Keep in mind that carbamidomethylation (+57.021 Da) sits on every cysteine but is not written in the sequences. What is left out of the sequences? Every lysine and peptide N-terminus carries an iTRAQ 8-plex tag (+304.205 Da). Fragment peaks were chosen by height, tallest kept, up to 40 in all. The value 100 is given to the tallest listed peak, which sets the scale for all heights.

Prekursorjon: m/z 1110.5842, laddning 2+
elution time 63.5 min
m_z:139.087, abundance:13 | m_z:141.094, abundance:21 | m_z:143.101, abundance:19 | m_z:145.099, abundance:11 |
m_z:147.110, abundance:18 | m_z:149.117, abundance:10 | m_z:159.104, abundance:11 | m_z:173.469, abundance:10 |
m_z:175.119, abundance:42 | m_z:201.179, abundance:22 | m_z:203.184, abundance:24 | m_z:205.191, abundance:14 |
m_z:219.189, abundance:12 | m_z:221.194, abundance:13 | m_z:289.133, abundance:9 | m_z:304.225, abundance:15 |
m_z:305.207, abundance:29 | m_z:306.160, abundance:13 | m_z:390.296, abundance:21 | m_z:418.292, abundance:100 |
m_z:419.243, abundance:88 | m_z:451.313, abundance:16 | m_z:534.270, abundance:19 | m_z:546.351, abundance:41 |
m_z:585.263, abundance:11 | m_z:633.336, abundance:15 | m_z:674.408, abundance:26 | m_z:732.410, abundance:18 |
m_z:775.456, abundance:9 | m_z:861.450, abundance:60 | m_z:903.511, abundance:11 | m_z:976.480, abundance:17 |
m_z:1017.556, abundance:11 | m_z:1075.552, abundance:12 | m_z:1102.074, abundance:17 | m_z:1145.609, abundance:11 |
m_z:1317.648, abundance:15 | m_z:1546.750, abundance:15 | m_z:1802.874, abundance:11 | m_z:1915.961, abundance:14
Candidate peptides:
1) LQQTQNQVDEVVDIMR [99%]
Error: +0.7 ppm | Matched intensity: 67% | Measured neutral mass: 2219.154 Da
Fragment matches:
* 418.29 = b1
* 419.24 = y3
* 861.45 = y7
* 175.12 = y1
* 546.35 = b2
* 674.41 = b3
* 390.30 = a1
* 534.27 = y4
* 732.41 = y6
* 1102.07 = prec-NH3++
* 976.48 = y8
* 1317.65 = y11
* 633.34 = y5
* 1546.75 = y13
* 306.16 = y2
* 1075.55 = y9
* 903.51 = b5
* 1017.56 = b6
* 1802.87 = y15
* 1145.61 = b7
* 775.46 = b4
* 289.13 = y2-NH3

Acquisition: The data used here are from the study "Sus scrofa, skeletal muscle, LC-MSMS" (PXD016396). The sample under study is from Sus scrofa domesticus. Muscle lysed in SDS/urea buffer with PMSF, reduced with TCEP, alkylated with iodoacetamide, trypsin digested, iTRAQ 8-plex labelled, pooled and fractionated; nano-LC-MS/MS on an Orbitrap instrument. Experimental condition: run type: fraction series; strain: Duroc x Landrace x Large White crossbred; material: longissimus dorsi skeletal muscle; multiplexed diets: control (1.31% lysine), lysine deficiency (0.83% lysine), lysine rescue, pooled reference; fraction: 14. Proteins were proteolysed with trypsin. The instrument in this experiment was Orbitrap Fusion; ions were fragmented by HCD.